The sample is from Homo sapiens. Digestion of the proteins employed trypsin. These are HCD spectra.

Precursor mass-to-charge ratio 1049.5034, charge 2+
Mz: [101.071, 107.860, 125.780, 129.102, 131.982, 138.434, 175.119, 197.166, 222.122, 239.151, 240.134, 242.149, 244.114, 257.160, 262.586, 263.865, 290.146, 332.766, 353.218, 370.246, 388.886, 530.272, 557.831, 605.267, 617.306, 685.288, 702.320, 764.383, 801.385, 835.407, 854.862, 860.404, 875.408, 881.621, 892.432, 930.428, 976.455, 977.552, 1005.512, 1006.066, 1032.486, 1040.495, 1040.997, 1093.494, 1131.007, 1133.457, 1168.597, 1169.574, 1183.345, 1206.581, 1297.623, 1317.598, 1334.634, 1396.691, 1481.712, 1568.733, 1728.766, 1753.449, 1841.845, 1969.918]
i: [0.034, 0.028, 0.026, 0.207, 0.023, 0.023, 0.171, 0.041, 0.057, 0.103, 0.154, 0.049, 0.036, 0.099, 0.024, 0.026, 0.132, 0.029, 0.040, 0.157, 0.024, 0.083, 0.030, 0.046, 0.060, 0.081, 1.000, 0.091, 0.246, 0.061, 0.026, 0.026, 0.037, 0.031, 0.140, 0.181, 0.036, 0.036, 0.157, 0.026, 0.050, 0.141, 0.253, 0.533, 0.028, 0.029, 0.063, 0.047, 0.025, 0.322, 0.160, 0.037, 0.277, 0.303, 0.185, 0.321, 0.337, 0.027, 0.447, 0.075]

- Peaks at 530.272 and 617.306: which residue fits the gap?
  A difference of 87.034 is observed; it matches serine (S), residue mass 87.032.

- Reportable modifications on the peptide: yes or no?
  Yes; carbamidomethylation on C4.

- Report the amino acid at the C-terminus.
  Arginine, written R.

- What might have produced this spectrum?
  - KQLC(+57.02)SFQIYEVPWEDR, 0.99

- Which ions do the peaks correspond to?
  702.32 y5; 1093.49 y8; 1841.85 y14; 1728.77 y13; 1206.58 y9; 1568.73 y12; 1396.69 b11; 1334.63 y10; 1041.00 parent-NH3^2; 801.39 y6; 1481.71 y11; 930.43 y7; 175.12 y1; 1297.62 b10; 1005.51 b8; 370.25 b3; 240.13 b2-NH3; 1040.50 parent-H2O^2; 892.43 b7; 290.15 y2; 239.15 b2-H2O; 257.16 b2; 764.38 b6; 530.27 b4; 685.29 y5-NH3; 1969.92 y15; 617.31 b5; 242.15 internal QL; 605.27 y4; 353.22 b3-NH3; 875.41 b7-NH3; 1317.60 y10-NH3; 976.46 y15-H2O^2; 101.07 immonium Q

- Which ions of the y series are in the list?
  y1, y2, y4, y5, y6, y7, y8, y9, y10, y11, y12, y13, y14 and y15.

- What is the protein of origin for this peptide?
  Cystatin-SA (CST2, P09228), residues 115 to 130.

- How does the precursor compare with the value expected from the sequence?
  Against the calculated m/z of 1049.5068, the error is -3.2 ppm.